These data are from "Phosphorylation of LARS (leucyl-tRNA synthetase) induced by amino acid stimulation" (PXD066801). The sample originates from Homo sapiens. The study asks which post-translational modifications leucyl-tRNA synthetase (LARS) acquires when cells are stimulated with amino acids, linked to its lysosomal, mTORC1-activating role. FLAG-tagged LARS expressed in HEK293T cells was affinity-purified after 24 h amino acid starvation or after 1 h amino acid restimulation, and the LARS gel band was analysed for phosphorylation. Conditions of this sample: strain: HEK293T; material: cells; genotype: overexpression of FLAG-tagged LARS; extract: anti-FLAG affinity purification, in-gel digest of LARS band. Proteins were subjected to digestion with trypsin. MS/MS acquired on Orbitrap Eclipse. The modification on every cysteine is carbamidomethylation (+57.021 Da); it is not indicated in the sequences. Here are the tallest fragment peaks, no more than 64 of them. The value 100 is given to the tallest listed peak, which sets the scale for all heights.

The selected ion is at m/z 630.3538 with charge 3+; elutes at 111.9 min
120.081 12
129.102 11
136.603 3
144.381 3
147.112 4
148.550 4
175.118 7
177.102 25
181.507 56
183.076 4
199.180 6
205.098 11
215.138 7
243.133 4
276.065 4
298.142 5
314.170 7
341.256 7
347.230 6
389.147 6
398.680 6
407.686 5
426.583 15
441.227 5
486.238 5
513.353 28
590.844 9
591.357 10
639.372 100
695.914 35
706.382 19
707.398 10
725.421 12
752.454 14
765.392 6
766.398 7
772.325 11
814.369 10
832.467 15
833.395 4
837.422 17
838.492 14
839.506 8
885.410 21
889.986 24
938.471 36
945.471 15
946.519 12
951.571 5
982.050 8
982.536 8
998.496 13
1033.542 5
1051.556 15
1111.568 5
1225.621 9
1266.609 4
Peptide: VKIPEGTILTMDMLTVK (confident, 99%)
Formula: C84H149N19O25S2; Precursor error: -0.9 ppm; Bond coverage: 9 of 16; Source protein: N-acetylneuraminate-9-phosphate synthase (NANS, Q9NR45); Taxon: Homo sapiens
Ions assigned:
147.112,y1
347.230,y3
591.357,y5
706.382,y6
837.422,y7
938.471,y8
1051.556,y9
341.256,b3
725.421,b7
129.102,y1-H2O
1033.542,y9-H2O
766.398,y14-NH3++
Likely also present: GFDQTINLILDESHER [z=3] - y1 175.118, b2 205.098, y6 772.325, y7 885.410, y8 998.496, y10 1225.621